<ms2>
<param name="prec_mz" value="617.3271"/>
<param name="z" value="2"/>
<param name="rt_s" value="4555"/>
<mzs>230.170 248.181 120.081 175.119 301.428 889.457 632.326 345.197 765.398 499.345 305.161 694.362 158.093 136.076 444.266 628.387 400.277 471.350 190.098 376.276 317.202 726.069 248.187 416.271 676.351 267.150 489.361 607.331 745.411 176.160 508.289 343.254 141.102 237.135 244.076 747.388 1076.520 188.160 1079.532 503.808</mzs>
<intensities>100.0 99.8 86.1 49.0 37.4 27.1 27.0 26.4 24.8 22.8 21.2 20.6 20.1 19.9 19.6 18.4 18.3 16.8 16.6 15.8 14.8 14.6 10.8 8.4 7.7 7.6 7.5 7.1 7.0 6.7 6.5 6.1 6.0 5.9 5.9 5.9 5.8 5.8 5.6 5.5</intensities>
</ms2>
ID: (tmt)-DVYSAFFR, 0.99
Intensity explained: 55%; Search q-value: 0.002; Protein: EF-hand calcium-binding domain-containing protein 6 (Efcab6, Q6P1E8); Residues: 767-774; Taxon: Mus musculus; Order taken from the database: none
Annotated peaks: y1 = 175.12, y7 = 889.46, b1 = 345.20, b2 = 444.27, b3 = 607.33, b4 = 694.36, b5 = 765.40, y1-NH3 = 158.09, y2-NH3 = 305.16, b4-H2O = 676.35, b5-H2O = 747.39, a1 = 317.20, a2 = 416.27, Imm-F = 120.08, Imm-Y = 136.08, cleaved tag = 230.17

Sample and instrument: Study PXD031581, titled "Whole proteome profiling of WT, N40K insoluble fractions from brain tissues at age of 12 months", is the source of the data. Sample from Mus musculus. Conditions of this sample: run type: fraction series; material: hippocampus; time: 12 months of age; extract: RIPA-insoluble fraction (8 M urea, 2% SDS); tmt mix: wild type and N40K transgenic; fraction: 25. The protease here was trypsin. Setup: Q Exactive HF, HCD.